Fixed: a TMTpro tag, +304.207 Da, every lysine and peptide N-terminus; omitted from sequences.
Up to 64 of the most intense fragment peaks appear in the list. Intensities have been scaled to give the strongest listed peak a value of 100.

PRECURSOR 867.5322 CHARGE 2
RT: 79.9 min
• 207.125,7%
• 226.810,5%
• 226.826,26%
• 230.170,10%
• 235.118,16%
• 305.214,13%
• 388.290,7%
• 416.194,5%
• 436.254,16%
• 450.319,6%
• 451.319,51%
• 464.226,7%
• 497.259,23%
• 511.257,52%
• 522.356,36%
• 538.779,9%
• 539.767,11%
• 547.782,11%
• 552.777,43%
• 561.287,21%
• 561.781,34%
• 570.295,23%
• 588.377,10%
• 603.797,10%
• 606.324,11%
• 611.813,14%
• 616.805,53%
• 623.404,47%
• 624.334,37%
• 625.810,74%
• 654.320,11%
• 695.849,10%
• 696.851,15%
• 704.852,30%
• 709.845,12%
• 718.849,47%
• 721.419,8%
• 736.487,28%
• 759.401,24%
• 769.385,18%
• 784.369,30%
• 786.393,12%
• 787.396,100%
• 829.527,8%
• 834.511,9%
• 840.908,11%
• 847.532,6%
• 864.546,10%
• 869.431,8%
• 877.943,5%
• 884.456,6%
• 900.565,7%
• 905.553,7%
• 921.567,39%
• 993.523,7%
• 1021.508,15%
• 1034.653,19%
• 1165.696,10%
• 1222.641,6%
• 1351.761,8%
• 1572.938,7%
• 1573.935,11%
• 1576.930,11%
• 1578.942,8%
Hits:
1. TLMAIAAGLHK	0.90
Chemical formula: C66[13C]14H138N16[15N]4O19S; Theoretical neutral mass: 1733.0519 Da; Intensity explained: 9%; Backbone bonds with an ion: 5 of 10; Taxon: Bdellovibrio bacteriovorus; Measured neutral mass: 1733.050 Da
Fragment ions: 305.214 cleaved tag, 451.319 y1, 588.377 y2, 721.419 b4, 829.527 y5, 834.511 b5, 900.565 y6, 905.553 b6

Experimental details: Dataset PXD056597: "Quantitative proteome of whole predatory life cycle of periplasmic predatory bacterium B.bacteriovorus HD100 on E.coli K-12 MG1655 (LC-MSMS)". The biological source of the sample is Bdellovibrio bacteriovorus HD100. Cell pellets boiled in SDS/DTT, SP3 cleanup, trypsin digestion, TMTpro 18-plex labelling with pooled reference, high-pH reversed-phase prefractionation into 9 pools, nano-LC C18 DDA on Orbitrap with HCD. Conditions of this sample: strain: HD100 and K-12 MG1655; material: cell pellet; genotype: wild type; medium: Ca/HEPES buffer. Digestion: trypsin. The data come from Orbitrap Fusion Lumos.